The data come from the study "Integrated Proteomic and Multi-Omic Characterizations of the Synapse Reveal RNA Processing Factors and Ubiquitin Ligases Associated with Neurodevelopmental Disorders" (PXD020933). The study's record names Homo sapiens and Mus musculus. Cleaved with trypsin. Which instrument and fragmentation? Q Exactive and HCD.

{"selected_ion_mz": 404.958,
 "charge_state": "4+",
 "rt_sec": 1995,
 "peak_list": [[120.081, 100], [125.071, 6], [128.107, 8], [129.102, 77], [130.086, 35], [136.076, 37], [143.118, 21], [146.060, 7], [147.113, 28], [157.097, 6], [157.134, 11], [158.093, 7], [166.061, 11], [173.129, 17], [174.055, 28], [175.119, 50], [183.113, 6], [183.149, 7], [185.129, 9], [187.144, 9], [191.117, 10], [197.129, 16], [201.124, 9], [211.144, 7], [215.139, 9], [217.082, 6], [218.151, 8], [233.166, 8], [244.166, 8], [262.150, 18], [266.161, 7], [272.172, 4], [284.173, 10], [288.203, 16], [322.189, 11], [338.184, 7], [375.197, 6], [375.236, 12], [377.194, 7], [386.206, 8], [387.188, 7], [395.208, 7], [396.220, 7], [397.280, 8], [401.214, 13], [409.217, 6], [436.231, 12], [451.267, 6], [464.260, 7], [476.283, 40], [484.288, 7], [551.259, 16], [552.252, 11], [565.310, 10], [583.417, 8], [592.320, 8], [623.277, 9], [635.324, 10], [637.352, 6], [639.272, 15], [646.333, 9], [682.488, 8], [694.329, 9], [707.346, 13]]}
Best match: KHEVFETDFTVHK - 90%
Mods: none | Molecular formula: C74H109N19O22 | Share of listed intensity explained: 32% | Bonds covered: 5 of 12 | From protein: Spectrin alpha chain, non-erythrocytic 1 (Sptan1, B2RXX6) | Taxon: Mus musculus | Neutral mass: 1615.803 Da | Residues whose order the peaks leave open: K1-H2, V4-F9, T10-V11
Fragment annotation:
immonium F 120.081
b2-NH3++ 125.071
y1-H2O 129.102
y1-NH3 130.086
y1 147.113
b2 266.161
y2 284.173
internal TVH 338.184
b3-H2O 377.194
b3 395.208
y4 484.288